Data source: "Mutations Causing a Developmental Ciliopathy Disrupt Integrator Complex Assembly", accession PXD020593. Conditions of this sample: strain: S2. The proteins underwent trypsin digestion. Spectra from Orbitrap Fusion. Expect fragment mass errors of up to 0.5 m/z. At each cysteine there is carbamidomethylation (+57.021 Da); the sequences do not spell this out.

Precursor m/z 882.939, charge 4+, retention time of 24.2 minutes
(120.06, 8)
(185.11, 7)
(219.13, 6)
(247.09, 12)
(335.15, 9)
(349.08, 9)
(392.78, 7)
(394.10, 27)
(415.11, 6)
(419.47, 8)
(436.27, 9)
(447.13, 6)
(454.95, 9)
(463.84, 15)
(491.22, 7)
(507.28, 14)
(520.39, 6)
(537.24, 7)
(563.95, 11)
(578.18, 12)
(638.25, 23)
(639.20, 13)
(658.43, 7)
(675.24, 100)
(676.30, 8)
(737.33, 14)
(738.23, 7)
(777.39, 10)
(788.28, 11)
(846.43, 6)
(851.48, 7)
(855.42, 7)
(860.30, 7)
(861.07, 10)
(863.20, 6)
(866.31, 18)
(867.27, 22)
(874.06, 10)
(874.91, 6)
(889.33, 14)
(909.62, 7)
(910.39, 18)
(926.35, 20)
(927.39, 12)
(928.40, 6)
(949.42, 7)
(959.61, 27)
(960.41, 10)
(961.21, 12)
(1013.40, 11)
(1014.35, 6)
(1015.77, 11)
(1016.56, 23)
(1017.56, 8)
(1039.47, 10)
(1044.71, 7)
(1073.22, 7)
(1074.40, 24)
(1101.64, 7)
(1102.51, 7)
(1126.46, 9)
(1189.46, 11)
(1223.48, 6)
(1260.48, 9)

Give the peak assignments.
335.15 (y3); 349.08 (b6^2); 392.78 (b7^2); 436.27 (y4); 463.84 (b9^2); 507.28 (y9^2); 537.24 (y5); 563.95 (b11^2); 638.25 (y6); 639.20 (y6 13C); 737.33 (y7); 738.23 (y7 13C); 777.39 (b23^3); 855.42 (b8); 860.30 (b16^2); 866.31 (y8); 926.35 (b9); 927.39 (b9 13C); 959.61 (b18^2); 1013.40 (y9); 1014.35 (y9 13C); 1015.77 (y30^3 or b19^2); 1039.47 (b10); 1044.71 (b20^2); 1073.22 (b21^2); 1101.64 (b22^2); 1126.46 (b11); 1223.48 (b12)

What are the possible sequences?
TERPVNSAAISPIMDHVVLGGGQDAM[Oxidation]EVTTTSTK, 99%

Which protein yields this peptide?
Eukaryotic translation initiation factor 3 subunit I (eIF3i, O02195, Drosophila melanogaster), residues 230 to 263.

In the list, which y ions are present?
y3, y4, y5, y6, y7, y8 and y9.

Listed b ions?
b6, b7, b8, b9, b10, b11, b12, b16, b18, b20, b21, b22 and b23.